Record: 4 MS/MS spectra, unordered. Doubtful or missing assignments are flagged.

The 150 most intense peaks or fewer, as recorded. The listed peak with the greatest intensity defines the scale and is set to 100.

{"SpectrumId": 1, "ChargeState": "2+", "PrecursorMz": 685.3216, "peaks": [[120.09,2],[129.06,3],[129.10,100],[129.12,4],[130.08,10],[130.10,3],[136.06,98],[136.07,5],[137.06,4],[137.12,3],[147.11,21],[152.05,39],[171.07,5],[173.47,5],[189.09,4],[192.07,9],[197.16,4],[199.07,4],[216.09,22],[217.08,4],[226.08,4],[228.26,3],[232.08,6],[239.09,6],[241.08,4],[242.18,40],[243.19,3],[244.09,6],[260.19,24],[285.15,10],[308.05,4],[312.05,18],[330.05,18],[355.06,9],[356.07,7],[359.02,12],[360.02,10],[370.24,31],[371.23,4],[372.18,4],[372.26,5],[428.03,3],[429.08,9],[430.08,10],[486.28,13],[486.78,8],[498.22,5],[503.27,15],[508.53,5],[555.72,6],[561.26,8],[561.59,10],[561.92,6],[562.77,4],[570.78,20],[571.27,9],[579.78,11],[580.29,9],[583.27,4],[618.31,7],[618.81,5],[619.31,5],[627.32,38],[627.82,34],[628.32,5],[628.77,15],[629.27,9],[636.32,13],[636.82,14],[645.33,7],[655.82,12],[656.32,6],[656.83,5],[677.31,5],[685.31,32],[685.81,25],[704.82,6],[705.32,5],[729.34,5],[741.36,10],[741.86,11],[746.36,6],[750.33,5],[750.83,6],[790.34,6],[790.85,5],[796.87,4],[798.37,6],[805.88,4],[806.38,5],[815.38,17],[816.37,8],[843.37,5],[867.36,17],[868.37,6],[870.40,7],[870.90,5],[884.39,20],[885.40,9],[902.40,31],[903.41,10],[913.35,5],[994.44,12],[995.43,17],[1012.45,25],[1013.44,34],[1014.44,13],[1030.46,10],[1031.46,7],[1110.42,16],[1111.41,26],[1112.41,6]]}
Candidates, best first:
* IKQSS(+79.97)QDNELK (probable, 90%)
* IKQS(+79.97)SQDNELK (unlikely, 5%)
Elemental formula: C53H93N16O24P
Organism: Homo sapiens
Precursor neutral mass: 1368.629 Da
Annotated peaks under the best match:
y1-H2O	129.10
b2	242.18
prec^2	685.31
y8-H3PO4	902.40
b3	370.24
y9-NH3	1111.41
b9-H3PO4	1012.45
prec^2 isotope	685.81
y2	260.19
y1	147.11
y7-H3PO4	815.38
b7	867.36
b9	1110.42
y4	503.27
y10^2	628.77
prec-H3PO4^2 isotope	636.82
prec-H3PO4^2	636.32
y10-H3PO4^2	579.78
y9-H3PO4	1030.46
y8-H3PO4 isotope	903.41
y1-NH3	130.08
y10^2 isotope	629.27
y10-H3PO4^2 isotope	580.29
y7-H3PO4 isotope	816.37
y9-H3PO4 isotope	1031.46
y5	618.31
y9-NH3 isotope	1112.41
y6	746.36
b7 isotope	868.37
b9^2	555.72
y7	913.35
y5 isotope	619.31
y6-NH3	729.34
b2 isotope	243.19
y1-H2O isotope	130.10

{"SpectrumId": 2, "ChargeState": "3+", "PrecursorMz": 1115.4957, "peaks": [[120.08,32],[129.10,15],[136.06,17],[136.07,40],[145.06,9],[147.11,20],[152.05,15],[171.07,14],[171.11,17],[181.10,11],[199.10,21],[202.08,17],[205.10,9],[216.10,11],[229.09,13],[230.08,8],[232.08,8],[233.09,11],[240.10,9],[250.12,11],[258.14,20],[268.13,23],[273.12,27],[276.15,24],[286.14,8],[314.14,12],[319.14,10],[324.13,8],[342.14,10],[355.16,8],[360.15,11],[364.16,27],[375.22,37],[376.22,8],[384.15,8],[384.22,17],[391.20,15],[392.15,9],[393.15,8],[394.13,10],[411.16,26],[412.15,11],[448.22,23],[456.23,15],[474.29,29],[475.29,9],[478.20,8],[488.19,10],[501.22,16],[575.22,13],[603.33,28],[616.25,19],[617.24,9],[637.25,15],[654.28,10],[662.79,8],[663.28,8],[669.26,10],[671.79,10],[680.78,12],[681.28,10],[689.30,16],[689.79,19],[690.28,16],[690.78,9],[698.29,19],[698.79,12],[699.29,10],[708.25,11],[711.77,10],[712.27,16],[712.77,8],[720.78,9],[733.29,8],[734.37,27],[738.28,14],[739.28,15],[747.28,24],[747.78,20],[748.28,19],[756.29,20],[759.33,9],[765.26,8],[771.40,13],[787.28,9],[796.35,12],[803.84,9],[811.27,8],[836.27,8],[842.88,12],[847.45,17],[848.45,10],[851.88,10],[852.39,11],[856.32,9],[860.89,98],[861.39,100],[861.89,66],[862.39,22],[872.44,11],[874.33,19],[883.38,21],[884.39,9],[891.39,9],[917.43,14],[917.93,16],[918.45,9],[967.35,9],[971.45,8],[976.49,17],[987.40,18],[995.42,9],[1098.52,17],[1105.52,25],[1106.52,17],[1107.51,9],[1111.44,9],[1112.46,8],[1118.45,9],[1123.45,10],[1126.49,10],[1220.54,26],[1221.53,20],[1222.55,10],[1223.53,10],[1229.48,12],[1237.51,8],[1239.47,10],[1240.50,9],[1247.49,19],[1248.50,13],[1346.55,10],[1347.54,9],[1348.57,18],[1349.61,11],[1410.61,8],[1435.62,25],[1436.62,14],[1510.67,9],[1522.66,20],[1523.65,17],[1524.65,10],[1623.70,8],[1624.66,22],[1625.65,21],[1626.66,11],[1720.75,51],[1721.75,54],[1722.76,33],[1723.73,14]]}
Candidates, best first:
* SGAGSS(+79.97)PETKEQNSALPTSSQDEELMEVVEK (likely, 75%)
* SGAGSSPET(+79.97)KEQNSALPTSSQDEELMEVVEK (unlikely, 10%)
* SGAGSSPETKEQNS(+79.97)ALPTSSQDEELMEVVEK (unlikely, 5%)
Organism: Homo sapiens
Precursor neutral mass: 3343.465 Da
Annotated peaks under the best match:
y15^2 isotope	861.39
y15^2	860.89
y15^2 2nd isotope	861.89
y15 isotope	1721.75
y15	1720.75
y3	375.22
y15 2nd isotope	1722.76
y4	474.29
y5	603.33
b4	273.12
y6	734.37
y10	1220.54
y9	1105.52
b15-H2O^2	747.28
y2	276.15
internal PTS-H2O	268.13
y15^2 3rd isotope	862.39
b16	1624.66
b16 isotope	1625.65
internal PT	199.10
b15-H2O^2 isotope	747.78
y13	1522.66
y1	147.11
y10 isotope	1221.53
b15^2	756.29
y2-H2O	258.14
b15-H2O^2 2nd isotope	748.28
internal PTSSQD	616.25
y9 isotope	1106.52
y7	847.45
y13 isotope	1523.65
y8	976.49
internal PT-CO	171.11
internal NS	202.08
y16^2 isotope	917.93
b14-NH3^2	712.27
internal PTSSQ	501.22
y1-H2O	129.10
internal PETK	456.23
y16^2	917.43
b5	360.15
y15-H2O^2 isotope	852.39
b3	216.10
b16 2nd isotope	1626.66
internal PT-H2O	181.10
b12	1239.47
b14-H2O^2	711.77
y13 2nd isotope	1524.65
y10 3rd isotope	1223.53
y15-H2O^2	851.88
b5-H2O	342.14
b14-H3PO4^2	671.79
y7 isotope	848.45
y10 2nd isotope	1222.55
internal PTSSQD isotope	617.24
b2	145.06
y16^2 2nd isotope	918.45
b16-H2O^2	803.84
b24-H2O^2	1240.50
y9 2nd isotope	1107.51
y4 isotope	475.29
b14^2	720.78
internal PTS	286.14
b9-H2O	836.27
b14-NH3^2 isotope	712.77
y14	1623.70
y3 isotope	376.22

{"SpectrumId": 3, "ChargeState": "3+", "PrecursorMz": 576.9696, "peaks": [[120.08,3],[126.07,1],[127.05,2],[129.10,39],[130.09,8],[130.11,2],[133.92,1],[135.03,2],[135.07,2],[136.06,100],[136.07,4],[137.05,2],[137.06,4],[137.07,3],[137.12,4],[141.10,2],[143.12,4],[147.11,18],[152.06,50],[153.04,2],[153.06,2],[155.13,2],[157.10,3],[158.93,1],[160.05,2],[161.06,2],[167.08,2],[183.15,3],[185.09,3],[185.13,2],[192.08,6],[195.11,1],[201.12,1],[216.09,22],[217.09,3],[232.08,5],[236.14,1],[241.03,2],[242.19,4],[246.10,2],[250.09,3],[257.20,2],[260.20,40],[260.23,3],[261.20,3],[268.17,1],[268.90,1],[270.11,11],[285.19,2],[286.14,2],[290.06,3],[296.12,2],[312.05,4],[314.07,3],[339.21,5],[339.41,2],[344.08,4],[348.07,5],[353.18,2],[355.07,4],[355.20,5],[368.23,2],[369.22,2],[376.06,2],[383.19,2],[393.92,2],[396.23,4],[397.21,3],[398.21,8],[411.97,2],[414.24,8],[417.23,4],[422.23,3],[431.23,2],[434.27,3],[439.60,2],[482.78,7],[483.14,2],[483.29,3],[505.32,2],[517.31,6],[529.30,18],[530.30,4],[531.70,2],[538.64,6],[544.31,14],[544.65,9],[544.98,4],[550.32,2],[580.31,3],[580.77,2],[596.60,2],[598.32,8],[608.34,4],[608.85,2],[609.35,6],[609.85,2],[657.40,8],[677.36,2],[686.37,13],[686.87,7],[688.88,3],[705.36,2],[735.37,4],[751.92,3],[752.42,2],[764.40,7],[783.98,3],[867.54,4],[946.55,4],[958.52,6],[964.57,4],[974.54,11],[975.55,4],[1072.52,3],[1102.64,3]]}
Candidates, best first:
* KGVEPSPS(+79.97)PIKPGDIK (confident, 98%)
Elemental formula: C74H126N19O26P
Organism: Homo sapiens
Precursor neutral mass: 1727.887 Da
Annotated peaks:
y2	260.20
y1-H2O	129.10
y5	529.30
y1	147.11
prec-H3PO4^3	544.31
b14-H3PO4^2	686.37
internal PGD	270.11
b10-H3PO4	974.54
prec-H3PO4^3 isotope	544.65
y1-NH3	130.09
b6	598.32
b4	414.24
y6	657.40
internal KPGD	398.21
b14-H3PO4^2 isotope	686.87
b8-H3PO4	764.40
y12-H3PO4^2	609.35
y10-H3PO4^2	517.31
b10-H3PO4 isotope	975.55
b4-H2O	396.23
prec-H3PO4^3 2nd isotope	544.98
y8	867.54
internal PIKPGD	608.34
y2-H2O	242.19
y5 isotope	530.30
b10	1072.52
y15-H3PO4^2	751.92
b11-H3PO4	1102.64
b6-H2O	580.31
y8^2	434.27
b4-NH3	397.21
y2 isotope	261.20
y15-H3PO4^2 isotope	752.42
b7-H2O	677.36
internal GVEP	383.19
b9-H3PO4^2	431.23
y1-H2O isotope	130.11
y12-H3PO4^2 isotope	609.85
b3	285.19
internal GVE	286.14
a3	257.20
b3-NH3	268.17

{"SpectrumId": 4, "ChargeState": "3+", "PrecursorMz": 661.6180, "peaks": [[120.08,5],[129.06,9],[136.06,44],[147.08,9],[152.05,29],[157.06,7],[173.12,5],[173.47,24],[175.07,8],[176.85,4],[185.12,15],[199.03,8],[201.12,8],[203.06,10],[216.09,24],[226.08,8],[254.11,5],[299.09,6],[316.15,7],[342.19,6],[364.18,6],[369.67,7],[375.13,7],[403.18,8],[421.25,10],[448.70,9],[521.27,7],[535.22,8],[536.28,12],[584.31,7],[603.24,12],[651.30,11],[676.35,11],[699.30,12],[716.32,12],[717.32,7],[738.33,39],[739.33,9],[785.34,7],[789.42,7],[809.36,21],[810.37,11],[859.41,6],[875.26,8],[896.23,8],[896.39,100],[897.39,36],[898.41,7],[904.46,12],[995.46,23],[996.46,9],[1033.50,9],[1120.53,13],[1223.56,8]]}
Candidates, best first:
* SSSMS(+79.97)SIDLVSASDDVHR(+10.01) (unlikely, 30%)
* SSS(+79.97)MSSIDLVSASDDVHR(+10.01) (unlikely, 30%)
* SSSMSS(+79.97)IDLVSASDDVHR(+10.01) (unlikely, 15%)
* SS(+79.97)SMSSIDLVSASDDVHR(+10.01) (unlikely, 15%)
Organism: Homo sapiens
Precursor neutral mass: 1981.832 Da
Annotated peaks under the best match:
y8	896.39
y6	738.33
y8 isotope	897.39
y9	995.46
y7	809.36
y1	185.12
y4	536.28
y5	651.30
y7 isotope	810.37
y3	421.25
internal SD	203.06
y8^2	448.70
y6 isotope	739.33
y9 isotope	996.46
a2	147.08
b2	175.07
internal SI	201.12
b8	875.26
y11	1223.56
b4-H2O	375.13
y8 2nd isotope	898.41
b2-H2O	157.06
y6^2	369.67
internal SID	316.15
internal SI-CO	173.12

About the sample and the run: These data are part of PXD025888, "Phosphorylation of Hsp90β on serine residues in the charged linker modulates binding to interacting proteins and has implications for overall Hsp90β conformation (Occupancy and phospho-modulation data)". organism=Homo sapiens. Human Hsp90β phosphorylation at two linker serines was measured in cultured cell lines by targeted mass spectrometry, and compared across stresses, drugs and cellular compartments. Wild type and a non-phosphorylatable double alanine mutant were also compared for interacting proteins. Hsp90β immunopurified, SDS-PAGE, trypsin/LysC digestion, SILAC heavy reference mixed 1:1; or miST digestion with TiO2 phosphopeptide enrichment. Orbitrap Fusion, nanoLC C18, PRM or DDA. The experiment used Orbitrap Fusion as its mass spectrometer.